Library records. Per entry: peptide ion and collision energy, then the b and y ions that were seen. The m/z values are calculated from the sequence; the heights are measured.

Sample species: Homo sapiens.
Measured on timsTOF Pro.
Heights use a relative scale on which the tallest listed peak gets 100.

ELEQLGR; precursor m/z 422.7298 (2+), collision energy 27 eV
BEGIN PEAKS
232.140[23] "y2"
345.224[16] "y3"
473.283[31] "y4"
602.326[100] "y5"
715.410[12] "y6"
END PEAKS

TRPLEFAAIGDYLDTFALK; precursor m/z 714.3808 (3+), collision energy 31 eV
BEGIN PEAKS
408.224[24] "b7^2+"
443.743[78] "b8^2+"
579.350[24] "y5"
694.377[36] "y6"
744.404[50] "b6"
807.461[60] "y7"
815.441[100] "b7"
832.420[31] "b15^2+"
886.478[95] "b8"
970.524[52] "y8"
999.562[51] "b9"
1056.584[48] "b10"
1085.551[57] "y9"
1142.573[19] "y10"
1171.611[56] "b11"
END PEAKS

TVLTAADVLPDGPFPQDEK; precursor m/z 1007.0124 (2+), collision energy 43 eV
BEGIN PEAKS
391.182[57] "y3"
415.255[53] "b4"
557.329[77] "b6"
616.294[52] "y5"
672.356[98] "b7"
771.425[72] "b8"
860.415[22] "y7"
884.509[100] "b9"
917.436[33] "y8"
1032.463[9] "y9"
1129.516[47] "y10"
1242.600[49] "y11"
1341.668[29] "y12"
1456.695[51] "y13"
END PEAKS

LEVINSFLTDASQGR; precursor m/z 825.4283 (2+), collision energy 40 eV
BEGIN PEAKS
243.134[100] "b2"
342.202[44] "b3"
360.199[55] "y3"
447.231[35] "y4"
455.286[36] "b4"
518.268[46] "y5"
569.329[23] "b5"
633.295[27] "y6"
734.343[54] "y7"
803.430[36] "b7"
847.427[54] "y8"
916.514[19] "b8"
994.495[52] "y9"
1017.562[15] "b9"
1081.527[56] "y10"
1195.570[26] "y11"
1290.658[22] "b12"
1308.654[27] "y12"
1407.723[28] "y13"
END PEAKS